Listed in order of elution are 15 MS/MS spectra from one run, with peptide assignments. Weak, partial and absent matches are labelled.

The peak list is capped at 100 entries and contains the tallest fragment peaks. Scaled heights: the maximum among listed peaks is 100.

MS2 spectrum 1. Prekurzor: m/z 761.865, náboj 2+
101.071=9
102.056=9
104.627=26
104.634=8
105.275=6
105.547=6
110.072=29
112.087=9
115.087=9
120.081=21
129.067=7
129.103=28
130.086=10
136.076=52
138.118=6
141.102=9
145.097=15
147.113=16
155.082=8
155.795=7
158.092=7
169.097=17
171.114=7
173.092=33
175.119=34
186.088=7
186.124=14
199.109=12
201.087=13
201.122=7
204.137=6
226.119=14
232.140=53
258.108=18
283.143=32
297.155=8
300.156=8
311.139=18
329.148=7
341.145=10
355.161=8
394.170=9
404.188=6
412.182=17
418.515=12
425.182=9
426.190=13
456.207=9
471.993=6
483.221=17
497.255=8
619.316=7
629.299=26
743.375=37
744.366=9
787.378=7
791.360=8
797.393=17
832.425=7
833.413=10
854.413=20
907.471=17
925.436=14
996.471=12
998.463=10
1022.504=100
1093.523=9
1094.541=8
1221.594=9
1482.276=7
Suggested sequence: TAEGAAPAGPAPQGN(+0.98)GR, firm, 99%
Formula: C62H99N21O24
Bond coverage: 11 of 16
Protein match: Alpha/beta hydrolase family protein (L490_3806, A0ABR4RAW5)
Organism: Bordetella bronchiseptica
Stretches of unproven order: T1-A2, G4-A5, P10-A11, P12-Q13, G14-N15
Fragment assignments: immonium Q (101.07), immonium E (102.06), immonium R-NH3 (112.09), a2 (145.10), b2-H2O (155.08), y1-NH3 (158.09), b2 (173.09), y1 (175.12), internal PAG (226.12), y2 (232.14), internal AEG (258.11), internal APQ (297.16), b4-H2O (341.15), y4 (404.19), b5-H2O (412.18), b6-H2O (483.22), y6 (629.30), y8 (797.39), y9 (854.41), y10 (925.44), y11 (1022.50), y12 (1093.52), y14 (1221.59)

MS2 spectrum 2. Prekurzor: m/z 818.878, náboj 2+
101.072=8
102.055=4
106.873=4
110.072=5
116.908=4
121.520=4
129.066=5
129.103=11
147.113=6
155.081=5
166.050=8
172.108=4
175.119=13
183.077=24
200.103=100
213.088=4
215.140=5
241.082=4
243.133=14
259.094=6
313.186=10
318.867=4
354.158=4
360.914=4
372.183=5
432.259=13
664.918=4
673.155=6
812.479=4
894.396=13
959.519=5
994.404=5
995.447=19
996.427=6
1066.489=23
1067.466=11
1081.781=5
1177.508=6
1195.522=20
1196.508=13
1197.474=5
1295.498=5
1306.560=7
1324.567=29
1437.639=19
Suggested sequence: AQIEEATSD(-18.01)YDREK, tentative, 40% / AQIEEATSDYD(-18.01)REK, tentative, 40% / anything else, speculative, 20%
Protein match: Chaperonin GroEL (groEL, Q7WNS4)
Organism: Bordetella bronchiseptica
Fragment assignments (top candidate): immonium Q (101.07), immonium E (102.06), y1-H2O (129.10), y1 (147.11), a2 (172.11), b2-NH3 (183.08), b2 (200.10), internal IE-CO (215.14), internal EE-H2O (241.08), internal IE (243.13), internal EE (259.09), b3 (313.19), y3 (432.26), y7 (894.40), y8 (995.45), y9 (1066.49), y10-H2O (1177.51), y10 (1195.52), y11-H2O (1306.56), y11 (1324.57), y12 (1437.64)

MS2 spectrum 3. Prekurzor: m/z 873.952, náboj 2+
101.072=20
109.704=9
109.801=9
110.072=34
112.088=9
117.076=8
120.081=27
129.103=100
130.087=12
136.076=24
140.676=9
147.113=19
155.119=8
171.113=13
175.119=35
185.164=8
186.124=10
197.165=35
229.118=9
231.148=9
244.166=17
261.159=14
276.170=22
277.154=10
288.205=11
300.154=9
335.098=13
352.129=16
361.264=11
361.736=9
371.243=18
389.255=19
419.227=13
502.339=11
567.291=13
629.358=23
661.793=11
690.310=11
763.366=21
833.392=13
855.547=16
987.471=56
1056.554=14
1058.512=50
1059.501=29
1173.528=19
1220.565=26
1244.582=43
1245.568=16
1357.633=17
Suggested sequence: KFIIADAPGHEQYTR with an M+1 precursor, firm, 99%
Formula: C79H120N22O23
Bond coverage: 9 of 14
Protein match: sulfate adenylyltransferase (cysN, A0ABR4R9N5)
Organism: Bordetella bronchiseptica
Stretches of unproven order: K1-F2, P8-G9, H10-E11, Q12-T14
Fragment assignments: immonium Q (101.07), immonium H (110.07), immonium R-NH3 (112.09), immonium F (120.08), immonium Y (136.08), y1 (175.12), internal FI (261.16), b2 (276.17), internal IAD (300.15), a3 (361.26), b3-H2O (371.24), b3 (389.26), b4 (502.34), y4 (567.29), y6 (833.39), y8 (987.47), y9 (1058.51), y10 (1173.53), y11 (1244.58), y12 (1357.63)

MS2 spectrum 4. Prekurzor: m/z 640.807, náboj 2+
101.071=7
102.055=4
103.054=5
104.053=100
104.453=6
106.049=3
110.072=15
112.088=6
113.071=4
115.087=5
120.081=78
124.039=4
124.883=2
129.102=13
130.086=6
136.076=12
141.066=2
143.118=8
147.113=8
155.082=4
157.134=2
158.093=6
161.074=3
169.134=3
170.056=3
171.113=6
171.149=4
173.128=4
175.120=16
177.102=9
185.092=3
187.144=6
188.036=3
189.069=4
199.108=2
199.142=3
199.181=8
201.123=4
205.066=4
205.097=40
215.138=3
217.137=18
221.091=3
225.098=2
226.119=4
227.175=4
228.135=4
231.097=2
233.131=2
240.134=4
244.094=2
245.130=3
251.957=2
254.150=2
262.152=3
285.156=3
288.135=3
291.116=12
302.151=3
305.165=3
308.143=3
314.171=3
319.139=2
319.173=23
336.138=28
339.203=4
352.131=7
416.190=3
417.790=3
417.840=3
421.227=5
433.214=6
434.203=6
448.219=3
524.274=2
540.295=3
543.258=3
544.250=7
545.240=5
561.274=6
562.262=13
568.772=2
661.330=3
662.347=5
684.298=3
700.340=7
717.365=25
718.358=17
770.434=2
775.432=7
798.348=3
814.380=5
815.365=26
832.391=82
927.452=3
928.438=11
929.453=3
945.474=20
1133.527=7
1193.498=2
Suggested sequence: FGMINGVQN(+0.98)GSR, tentative, 50% / FGMIN(+0.98)GVQNGSR, tentative, 40% / FGMINGVQ(+0.98)NGSR, speculative, 10%
Protein match: N-acetyltransferase YedL (L490_3623, A0ABR4RMM7)
Organism: Bordetella bronchiseptica
Fragment assignments (top candidate): immonium Q (101.07), immonium M (104.05), immonium R-NH3 (112.09), immonium F (120.08), y1-NH3 (158.09), internal GM-CO (161.07), y1 (175.12), a2 (177.10), internal GM (189.07), b2 (205.10), internal MI-CO (217.14), internal IN (228.14), internal QN(+0.98) (244.09), internal MI (245.13), y2 (262.15), internal ING (285.16), y3-NH3 (302.15), a3 (308.14), y3 (319.17), b3 (336.14), y4-H2O (416.19), y4 (434.20), y5-H2O (544.25), y5-NH3 (545.24), y5 (562.26), y6 (661.33), y7-H2O (700.34), y7 (718.36), y8-H2O (814.38), y8-NH3 (815.37), y8 (832.39), y9-H2O (927.45), y9-NH3 (928.44), y9 (945.47), y11 (1133.53)

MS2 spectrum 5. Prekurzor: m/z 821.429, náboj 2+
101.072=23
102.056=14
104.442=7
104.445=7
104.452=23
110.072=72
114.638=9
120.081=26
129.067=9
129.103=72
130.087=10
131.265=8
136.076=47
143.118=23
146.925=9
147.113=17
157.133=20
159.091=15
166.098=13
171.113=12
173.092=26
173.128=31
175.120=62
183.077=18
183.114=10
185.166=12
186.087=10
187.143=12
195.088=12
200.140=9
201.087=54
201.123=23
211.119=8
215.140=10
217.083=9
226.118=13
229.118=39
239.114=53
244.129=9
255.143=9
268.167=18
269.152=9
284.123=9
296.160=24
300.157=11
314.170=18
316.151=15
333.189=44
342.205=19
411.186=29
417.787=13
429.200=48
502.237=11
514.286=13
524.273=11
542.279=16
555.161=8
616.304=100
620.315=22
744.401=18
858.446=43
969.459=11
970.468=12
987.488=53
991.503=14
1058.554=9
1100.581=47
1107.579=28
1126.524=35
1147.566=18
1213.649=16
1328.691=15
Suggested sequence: EAIDLLQ(+0.98)NKPADASR, firm, 98%
Formula: C69H116N20O26
Bond coverage: 10 of 14
Protein match: NMT1/THI5-like protein (L490_2849, A0ABR4RBE6)
Organism: Bordetella bronchiseptica
Stretches of unproven order: E1-A2, P10-D12, A13-S14
Fragment assignments: a1 (102.06), a2 (173.09), y1 (175.12), b2-H2O (183.08), b2 (201.09), internal ID-CO (201.12), internal ID (229.12), internal PAD (284.12), b3-H2O (296.16), internal AID (300.16), b3 (314.17), y3 (333.19), internal IDL (342.21), b4-H2O (411.19), b4 (429.20), a5 (514.29), b5-H2O (524.27), b5 (542.28), y6 (616.30), y7 (744.40), y8 (858.45), y9-H2O (969.46), y9-NH3 (970.47), y9 (987.49), y10 (1100.58), y11 (1213.65), y12 (1328.69)

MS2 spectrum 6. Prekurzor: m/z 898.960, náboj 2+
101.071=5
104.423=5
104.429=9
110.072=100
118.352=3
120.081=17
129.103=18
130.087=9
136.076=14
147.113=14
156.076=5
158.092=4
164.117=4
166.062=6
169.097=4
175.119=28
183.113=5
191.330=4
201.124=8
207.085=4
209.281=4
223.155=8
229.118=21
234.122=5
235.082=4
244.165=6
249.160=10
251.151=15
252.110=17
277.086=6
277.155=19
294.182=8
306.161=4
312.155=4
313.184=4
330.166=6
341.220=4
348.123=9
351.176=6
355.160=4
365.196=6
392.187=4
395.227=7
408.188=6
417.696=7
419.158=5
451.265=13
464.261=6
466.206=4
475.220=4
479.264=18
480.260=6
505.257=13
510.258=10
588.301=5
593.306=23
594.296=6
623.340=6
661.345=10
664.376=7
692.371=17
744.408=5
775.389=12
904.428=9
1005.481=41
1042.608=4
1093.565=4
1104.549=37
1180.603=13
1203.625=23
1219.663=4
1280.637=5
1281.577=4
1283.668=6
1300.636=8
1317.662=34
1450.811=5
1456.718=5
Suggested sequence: VELHNVVTENGVAQMR with an M+1 precursor, firm, 99%
Formula: C75H126N24O25S
Bond coverage: 11 of 15
Protein match: PF04314 family protein (L490_5089, A0ABR4RFT4)
Organism: Bordetella bronchiseptica
Stretches of unproven order: V1-E2, L3-H4, G11-V12, A13-Q14
Fragment assignments: immonium Q (101.07), immonium H (110.07), y1-NH3 (158.09), y1 (175.12), a2 (201.12), internal LH-CO (223.16), b2 (229.12), internal LH (251.15), internal HN (252.11), y2 (306.16), internal VTE-H2O (312.16), internal VTE (330.17), internal HNV (351.18), internal LHN (365.20), a4 (451.27), internal LHNV (464.26), b4 (479.26), y4 (505.26), b5 (593.31), y6 (661.35), a6 (664.38), b6 (692.37), y7 (775.39), y8 (904.43), y9 (1005.48), y10 (1104.55), y11 (1203.63), y12-NH3 (1300.64), y12 (1317.66)

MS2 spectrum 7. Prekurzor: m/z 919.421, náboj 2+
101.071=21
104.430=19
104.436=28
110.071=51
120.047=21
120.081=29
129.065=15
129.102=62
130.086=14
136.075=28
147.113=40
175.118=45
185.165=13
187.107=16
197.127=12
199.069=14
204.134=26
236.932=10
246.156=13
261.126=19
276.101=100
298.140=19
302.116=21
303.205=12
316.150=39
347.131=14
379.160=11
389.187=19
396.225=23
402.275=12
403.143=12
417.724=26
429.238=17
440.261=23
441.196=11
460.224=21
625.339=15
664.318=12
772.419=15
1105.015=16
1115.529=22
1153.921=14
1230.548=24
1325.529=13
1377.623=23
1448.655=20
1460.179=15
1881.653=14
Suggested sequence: GAM(+15.99)LAFDGDNGFGQHVGK with an M+1 precursor, firm, 99%
Formula: C79H117N23O26S
Bond coverage: 12 of 17
Protein match: Malate/L-lactate dehydrogenase (L490_4348, A0ABR4RLL8)
Organism: Bordetella bronchiseptica
Stretches of unproven order: G1-A2, G8-G11, G13-Q14
Fragment assignments: a2 (101.07), immonium H (110.07), immonium F (120.08), b2 (129.07), y1-H2O (129.10), y1-NH3 (130.09), y1 (147.11), y2-NH3 (187.11), y2 (204.13), internal M(+15.99)L (261.13), b3 (276.10), y3 (303.21), b4 (389.19), b5-CH4SO (396.23), y4 (440.26), b5 (460.22), y6 (625.34), y7 (772.42), y11 (1115.53), y12 (1230.55), y13 (1377.62), y14 (1448.66)

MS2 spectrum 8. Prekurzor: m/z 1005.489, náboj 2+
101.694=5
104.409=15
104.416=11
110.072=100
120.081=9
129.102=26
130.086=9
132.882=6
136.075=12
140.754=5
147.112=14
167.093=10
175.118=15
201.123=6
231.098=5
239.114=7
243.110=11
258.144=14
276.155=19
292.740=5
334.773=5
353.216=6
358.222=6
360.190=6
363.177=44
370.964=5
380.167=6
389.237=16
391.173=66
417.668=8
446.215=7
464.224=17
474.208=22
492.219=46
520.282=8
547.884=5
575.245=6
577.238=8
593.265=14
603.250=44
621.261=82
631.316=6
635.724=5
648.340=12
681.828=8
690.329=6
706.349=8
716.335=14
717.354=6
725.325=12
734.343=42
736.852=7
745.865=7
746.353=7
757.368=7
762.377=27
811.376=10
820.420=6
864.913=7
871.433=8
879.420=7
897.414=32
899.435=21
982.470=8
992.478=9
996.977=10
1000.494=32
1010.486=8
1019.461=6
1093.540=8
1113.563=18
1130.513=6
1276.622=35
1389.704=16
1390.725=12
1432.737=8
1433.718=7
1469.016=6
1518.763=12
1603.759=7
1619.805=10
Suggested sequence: VN(-17.03)GHTEIYITHNQMLEK, fair, 70% / anything else, speculative, 30%
Fragment assignments: immonium H (110.07), y1-H2O (129.10), y1-NH3 (130.09), immonium Y (136.08), y1 (147.11), internal TE (231.10), internal HT (239.11), internal NQ (243.11), y2-H2O (258.14), y2 (276.16), a4 (363.18), internal HNQ (380.17), y3 (389.24), b4 (391.17), a5 (464.22), b5-H2O (474.21), b5 (492.22), y4 (520.28), a6 (593.27), b6-H2O (603.25), b6 (621.26), y5-NH3 (631.32), y5 (648.34), b12^2+ (681.83), a7 (706.35), b7-H2O (716.34), b7 (734.34), b13-H2O^2+ (736.85), b13^2+ (745.87), y6 (762.38), b14^2+ (811.38), b8 (897.41), y7 (899.44), y8-H2O (982.47), b9-H2O (992.48), precursor-NH3^2+ (996.98), y8 (1000.49), b9 (1010.49), b10-H2O (1093.54), y9 (1113.56), y10 (1276.62), y11 (1389.70), y12 (1518.76), b14-H2O (1603.76), y13 (1619.81)

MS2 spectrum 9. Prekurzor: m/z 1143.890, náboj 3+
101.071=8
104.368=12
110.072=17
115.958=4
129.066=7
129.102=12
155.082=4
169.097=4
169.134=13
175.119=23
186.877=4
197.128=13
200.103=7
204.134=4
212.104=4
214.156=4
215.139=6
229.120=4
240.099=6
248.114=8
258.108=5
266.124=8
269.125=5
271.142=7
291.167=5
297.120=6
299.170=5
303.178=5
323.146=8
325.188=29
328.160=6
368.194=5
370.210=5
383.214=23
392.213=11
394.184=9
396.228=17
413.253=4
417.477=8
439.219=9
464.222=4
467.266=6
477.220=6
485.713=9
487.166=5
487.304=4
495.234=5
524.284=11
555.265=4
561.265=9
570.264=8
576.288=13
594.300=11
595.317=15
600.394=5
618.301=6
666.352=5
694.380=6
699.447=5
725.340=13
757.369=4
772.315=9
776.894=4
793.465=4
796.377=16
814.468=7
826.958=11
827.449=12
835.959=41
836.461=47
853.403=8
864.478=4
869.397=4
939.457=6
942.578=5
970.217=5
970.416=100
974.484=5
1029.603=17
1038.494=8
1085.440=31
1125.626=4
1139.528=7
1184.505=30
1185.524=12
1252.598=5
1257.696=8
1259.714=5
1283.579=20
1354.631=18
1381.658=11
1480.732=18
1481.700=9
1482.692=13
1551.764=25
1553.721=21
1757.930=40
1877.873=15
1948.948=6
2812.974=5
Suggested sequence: GAHGATVMAGGQTIEVAPVQAQAVVDPTGC(+57.02)GDAHR with an M+1 precursor, firm, 99%
Formula: C142H230N46O49S2
Bond coverage: 26 of 34
Protein match: Carbohydrate kinase, PfkB family (L490_4209, A0ABR4RJV4)
Organism: Bordetella bronchiseptica
Stretches of unproven order: G1-A2, G11-Q12, P18-Q20, P27-T28, G29-C30, G31-D32, A33-H34
Fragment assignments: a2 (101.07), immonium H (110.07), b2 (129.07), internal AP (169.10), internal PV-CO (169.13), y1 (175.12), internal PV (197.13), internal QA (200.10), internal TI (215.14), internal EV (229.12), b3-H2O (248.11), b3 (266.12), y5-H2O^2+ (269.13), internal AQA (271.14), internal VQA (299.17), b4 (323.15), internal PVQ (325.19), internal QAQ (328.16), internal AQAV (370.21), y3 (383.21), b5 (394.18), internal APVQ (396.23), b6-H2O (477.22), y9^2+ (485.71), b6 (495.23), internal PVQAQ (524.28), y5 (555.27), b13-H2O^2+ (561.27), b13^2+ (570.26), b7-H2O (576.29), b7 (594.30), internal PVQAQA (595.32), b14-NH3^2+ (618.30), b8 (725.34), y7 (772.32), b9 (796.38), b10 (853.40), y18^2+ (939.46), y9 (970.42), b12 (1038.49), y10 (1085.44), b13 (1139.53), y11 (1184.51), b14 (1252.60), y12 (1283.58), y13 (1354.63), b15 (1381.66), b16 (1480.73), y14 (1482.69), b17 (1551.76), y15 (1553.72), y18 (1877.87), y19 (1948.95)

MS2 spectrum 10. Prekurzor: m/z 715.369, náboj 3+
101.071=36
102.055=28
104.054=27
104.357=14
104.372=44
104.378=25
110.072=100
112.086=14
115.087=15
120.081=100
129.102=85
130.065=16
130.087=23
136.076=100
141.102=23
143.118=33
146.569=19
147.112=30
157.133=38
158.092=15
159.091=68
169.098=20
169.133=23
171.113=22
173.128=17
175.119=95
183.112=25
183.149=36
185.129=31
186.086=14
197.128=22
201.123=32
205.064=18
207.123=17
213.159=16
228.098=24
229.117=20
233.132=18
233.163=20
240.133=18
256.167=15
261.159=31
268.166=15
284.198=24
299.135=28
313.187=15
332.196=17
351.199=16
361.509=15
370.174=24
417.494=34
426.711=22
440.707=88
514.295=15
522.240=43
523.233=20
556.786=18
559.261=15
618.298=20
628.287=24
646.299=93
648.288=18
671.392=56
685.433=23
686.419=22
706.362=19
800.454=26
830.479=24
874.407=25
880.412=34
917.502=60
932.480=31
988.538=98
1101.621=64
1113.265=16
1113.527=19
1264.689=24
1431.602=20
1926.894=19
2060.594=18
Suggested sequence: (+27.99)-RGMVSSPHYLASGSGLEVLR, speculative, 25% / anything else, fair, 75%
Fragment assignments: immonium E (102.06), immonium M (104.05), immonium H (110.07), immonium R-NH3 (112.09), immonium Y (136.08), y1-NH3 (158.09), y1 (175.12), b8^2+ (440.71), b9^2+ (522.24), b5 (559.26), a6 (618.30), b6-H2O (628.29), b6 (646.30), y6 (686.42), y8 (830.48), b8 (880.41), y9 (917.50), y10 (988.54), y11 (1101.62), y12 (1264.69)

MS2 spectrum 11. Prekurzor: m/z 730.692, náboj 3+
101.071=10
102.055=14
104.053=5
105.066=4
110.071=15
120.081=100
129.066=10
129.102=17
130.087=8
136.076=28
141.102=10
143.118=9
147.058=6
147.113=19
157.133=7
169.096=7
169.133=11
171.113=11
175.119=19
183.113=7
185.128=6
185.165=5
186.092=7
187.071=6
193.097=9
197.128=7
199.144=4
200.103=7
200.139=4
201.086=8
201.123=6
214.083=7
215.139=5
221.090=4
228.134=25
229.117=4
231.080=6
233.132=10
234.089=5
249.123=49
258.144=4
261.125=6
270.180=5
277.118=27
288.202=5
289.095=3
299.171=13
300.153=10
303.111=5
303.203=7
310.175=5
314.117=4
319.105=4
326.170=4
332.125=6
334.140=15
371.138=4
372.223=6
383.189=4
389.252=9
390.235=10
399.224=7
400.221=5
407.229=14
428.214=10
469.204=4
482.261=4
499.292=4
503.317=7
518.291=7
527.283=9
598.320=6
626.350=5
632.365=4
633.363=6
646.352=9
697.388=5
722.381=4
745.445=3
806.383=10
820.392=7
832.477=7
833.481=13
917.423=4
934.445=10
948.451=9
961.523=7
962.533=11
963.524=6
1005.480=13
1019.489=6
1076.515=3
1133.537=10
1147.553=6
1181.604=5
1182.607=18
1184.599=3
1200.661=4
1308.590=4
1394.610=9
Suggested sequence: unassigned

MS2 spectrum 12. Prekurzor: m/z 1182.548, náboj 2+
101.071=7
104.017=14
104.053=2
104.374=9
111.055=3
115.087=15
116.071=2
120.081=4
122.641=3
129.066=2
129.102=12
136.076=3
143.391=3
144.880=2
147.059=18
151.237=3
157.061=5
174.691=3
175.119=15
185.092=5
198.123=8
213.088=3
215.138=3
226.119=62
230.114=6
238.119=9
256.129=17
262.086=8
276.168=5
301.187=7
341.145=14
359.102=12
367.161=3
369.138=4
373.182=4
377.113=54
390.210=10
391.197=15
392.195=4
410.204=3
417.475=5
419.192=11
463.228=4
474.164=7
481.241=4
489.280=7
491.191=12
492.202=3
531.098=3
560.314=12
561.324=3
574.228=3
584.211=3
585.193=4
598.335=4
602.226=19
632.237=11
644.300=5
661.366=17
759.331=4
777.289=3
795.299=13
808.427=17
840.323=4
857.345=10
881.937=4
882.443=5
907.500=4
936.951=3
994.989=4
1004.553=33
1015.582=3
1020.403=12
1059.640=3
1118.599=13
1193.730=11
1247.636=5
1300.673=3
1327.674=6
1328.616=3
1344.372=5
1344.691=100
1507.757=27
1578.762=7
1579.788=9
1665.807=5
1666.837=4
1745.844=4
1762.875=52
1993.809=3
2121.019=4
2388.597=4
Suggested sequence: C(+71.04)SDPQPSAYPENPVFTAVNTR, fair, 70% / anything else, speculative, 30%
Fragment assignments: immonium Q (101.07), immonium F (120.08), immonium Y (136.08), a1 (147.06), y1 (175.12), internal PS (185.09), internal PQ-CO (198.12), internal DP (213.09), internal PQ (226.12), internal PSA-H2O (238.12), internal PSA (256.13), b2 (262.09), y2 (276.17), internal DPQ (341.15), b3-H2O (359.10), y3-NH3 (373.18), b3 (377.11), y3 (390.21), internal PQPS (410.20), internal PSAY (419.19), b4 (474.16), internal PQPSA (481.24), y4 (489.28), y5 (560.31), a5 (574.23), b5-H2O (584.21), b5-NH3 (585.19), b5 (602.23), internal PQPSAY (644.30), y6 (661.37), y7 (808.43), b8-NH3 (840.32), b8 (857.35), y16^2+ (881.94), y16^2+ isotope (882.44), y8 (907.50), y9 (1004.55), b9 (1020.40), y10 (1118.60), y11 (1247.64), y12-NH3 (1327.67), y12 (1344.69), y13 (1507.76), y15 (1665.81), y16-NH3 (1745.84), y16 (1762.88)

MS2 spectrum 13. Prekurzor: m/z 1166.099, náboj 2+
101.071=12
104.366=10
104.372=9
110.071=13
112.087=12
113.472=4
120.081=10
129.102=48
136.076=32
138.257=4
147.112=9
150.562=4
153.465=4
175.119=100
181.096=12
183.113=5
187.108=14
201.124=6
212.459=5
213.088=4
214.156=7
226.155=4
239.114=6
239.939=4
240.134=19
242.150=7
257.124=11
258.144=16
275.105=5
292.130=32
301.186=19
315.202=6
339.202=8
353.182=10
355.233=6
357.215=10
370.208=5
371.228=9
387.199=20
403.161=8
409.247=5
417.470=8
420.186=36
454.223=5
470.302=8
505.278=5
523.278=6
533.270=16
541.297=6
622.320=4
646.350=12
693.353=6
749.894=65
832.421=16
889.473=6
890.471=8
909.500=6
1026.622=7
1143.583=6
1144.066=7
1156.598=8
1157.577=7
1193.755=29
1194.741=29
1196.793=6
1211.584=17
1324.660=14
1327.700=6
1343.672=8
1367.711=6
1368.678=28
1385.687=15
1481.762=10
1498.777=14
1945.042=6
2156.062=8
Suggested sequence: YQQLLADLPGGAC(+57.02)TVTVRPDR with an M+1 precursor, good, 90%
Formula: C100H164N30O32S
Bond coverage: 9 of 20
Protein match: DegT/DnrJ/EryC1/StrS aminotransferase family protein (L490_5011, A0ABR4RGA7)
Organism: Bordetella bronchiseptica
Stretches of unproven order: Y1-Q2, A6-D7, P9-G11, A12-R18, P19-D20
Fragment assignments: immonium Q (101.07), immonium R-NH3 (112.09), immonium Y (136.08), y1 (175.12), internal TV-H2O (183.11), internal TV (201.12), internal PD (213.09), internal QL-CO (214.16), internal QL (242.15), internal QQ (257.12), b2-NH3 (275.11), b2 (292.13), internal QLL (355.23), internal QQL (370.21), y3 (387.20), b3-NH3 (403.16), b3 (420.19), a4 (505.28), b4 (533.27), b5 (646.35), y13^2+ (693.35), y14^2+ (749.89), b7 (832.42), y17-H2O^2+ (890.47), b11 (1156.60), y10-NH3 (1157.58), y13-NH3 (1368.68), y13 (1385.69), y14-NH3 (1481.76), y14 (1498.78), b20 (2156.06)

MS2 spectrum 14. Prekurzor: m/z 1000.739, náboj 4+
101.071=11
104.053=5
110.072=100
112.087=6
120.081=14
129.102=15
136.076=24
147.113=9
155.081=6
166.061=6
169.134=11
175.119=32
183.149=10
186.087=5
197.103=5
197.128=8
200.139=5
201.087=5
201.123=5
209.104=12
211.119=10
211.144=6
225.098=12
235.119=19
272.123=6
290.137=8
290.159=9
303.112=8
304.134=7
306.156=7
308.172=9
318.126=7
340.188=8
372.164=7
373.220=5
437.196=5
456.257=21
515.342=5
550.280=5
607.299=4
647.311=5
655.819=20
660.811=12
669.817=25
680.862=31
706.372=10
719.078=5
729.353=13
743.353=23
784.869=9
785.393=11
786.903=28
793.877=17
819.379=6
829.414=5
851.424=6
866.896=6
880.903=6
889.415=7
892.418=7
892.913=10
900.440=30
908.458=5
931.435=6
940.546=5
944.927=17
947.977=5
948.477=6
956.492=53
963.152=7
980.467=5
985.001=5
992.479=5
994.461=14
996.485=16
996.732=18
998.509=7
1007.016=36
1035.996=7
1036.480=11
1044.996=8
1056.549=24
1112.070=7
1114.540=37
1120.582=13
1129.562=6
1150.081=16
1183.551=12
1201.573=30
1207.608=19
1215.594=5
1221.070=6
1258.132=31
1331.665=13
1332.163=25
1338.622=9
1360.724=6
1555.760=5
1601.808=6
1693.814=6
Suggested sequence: ARIDSIEDVDSHFTC(+71.04)QVTPIEPDTLQGSETEALRR, good, 90%
Formula: C168H271N49O62S
Bond coverage: 18 of 34
Protein match: Lon protease (lon_2, A0ABR4R9Y2)
Organism: Bordetella bronchiseptica
Stretches of unproven order: A1-D4, S5-D8, V9-D10, P22-D23, T24-E29, T30-E31, A32-R34
Fragment assignments: immonium Q (101.07), immonium H (110.07), immonium R-NH3 (112.09), immonium F (120.08), y1 (175.12), internal PI-CO (183.15), internal QG (186.09), internal SH-CO (197.10), internal EA (201.09), internal SI (201.12), b2-NH3 (211.12), internal PI (211.14), internal SH (225.10), internal C(+71.04)Q (303.11), internal PIE (340.19), internal SHF (372.16), y6^2+ (373.22), b4 (456.26), y4 (515.34), b12-H2O^2+ (660.81), b12^2+ (669.82), y12^2+ (680.86), b19^3+ (729.35), b13^2+ (743.35), b14-H2O^2+ (784.87), y14^2+ (786.90), b14^2+ (793.88), y15^2+ (851.42), b15^2+ (880.90), b8 (900.44), b16^2+ (944.93), y17-NH3^2+ (947.98), y17-NH3^2+ isotope (948.48), y17^2+ (956.49), b17^2+ (994.46), precursor-NH3^4+ (996.49), precursor-NH3^4+ isotope (996.73), y18-NH3^2+ (998.51), y18^2+ (1007.02), b18-NH3^2+ (1036.48), b18^2+ (1045.00), y19^2+ (1056.55), y20-NH3^2+ (1112.07), b10 (1114.54), y20^2+ (1120.58), y10-NH3 (1129.56), b11-H2O (1183.55), b11 (1201.57), y21^2+ (1207.61), y22^2+ (1258.13), y23^2+ (1331.67), y23^2+ isotope (1332.16), b12 (1338.62), y12 (1360.72), y14-NH3 (1555.76)

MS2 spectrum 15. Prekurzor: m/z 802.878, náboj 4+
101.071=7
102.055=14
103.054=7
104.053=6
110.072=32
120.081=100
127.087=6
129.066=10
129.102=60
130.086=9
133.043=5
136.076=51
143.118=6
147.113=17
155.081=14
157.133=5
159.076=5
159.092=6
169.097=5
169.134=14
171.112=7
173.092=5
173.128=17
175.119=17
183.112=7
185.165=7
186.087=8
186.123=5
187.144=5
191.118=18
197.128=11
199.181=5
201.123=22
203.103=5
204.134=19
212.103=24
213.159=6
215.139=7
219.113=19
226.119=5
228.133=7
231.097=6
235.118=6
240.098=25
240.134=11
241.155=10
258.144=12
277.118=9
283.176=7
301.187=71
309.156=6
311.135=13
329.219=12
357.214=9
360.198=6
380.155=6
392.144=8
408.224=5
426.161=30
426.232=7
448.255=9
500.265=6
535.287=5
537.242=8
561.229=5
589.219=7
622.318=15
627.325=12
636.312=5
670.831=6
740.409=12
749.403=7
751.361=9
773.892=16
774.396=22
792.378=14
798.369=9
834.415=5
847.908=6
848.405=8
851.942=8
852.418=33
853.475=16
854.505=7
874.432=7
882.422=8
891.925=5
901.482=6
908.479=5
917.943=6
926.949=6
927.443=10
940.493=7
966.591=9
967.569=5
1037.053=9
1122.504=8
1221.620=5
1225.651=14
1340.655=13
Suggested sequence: VTGVKPGFNQHEEN(+0.98)GVSAFEDITESSFPGK, tentative, 45% / VTGVKPGFN(+0.98)QHEENGVSAFEDITESSFPGK, tentative, 45%
Protein match: Alkyl hydroperoxide reductase C (L490_3592, A0ABR4RPL5)
Organism: Bordetella bronchiseptica
Fragment assignments (top candidate): immonium Q (101.07), immonium E (102.06), immonium H (110.07), immonium F (120.08), y1-H2O (129.10), y1-NH3 (130.09), y1 (147.11), a2 (173.13), b2-H2O (183.11), y2-H2O (186.12), b2 (201.12), y2 (204.13), b3-H2O (240.13), b3 (258.14), y3-H2O (283.18), y3 (301.19), a4 (329.22), b4 (357.21), internal FED (392.14), y4 (448.26), y5 (535.29), y6 (622.32), y7 (751.36), b15^2+ (798.37), b16^2+ (847.91), b16^2+ isotope (848.41), b17-H2O^2+ (882.42), b18-H2O^2+ (917.94), b18^2+ (926.95), b18^2+ isotope (927.44), b21^2+ (1122.50)

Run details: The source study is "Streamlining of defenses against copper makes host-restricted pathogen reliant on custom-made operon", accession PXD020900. Taxonomy: Bordetella bronchiseptica. Conditions of this sample: material: cells; medium: Stainer-Scholte medium. Digestion enzyme: trypsin. The spectra were recorded on Q Exactive.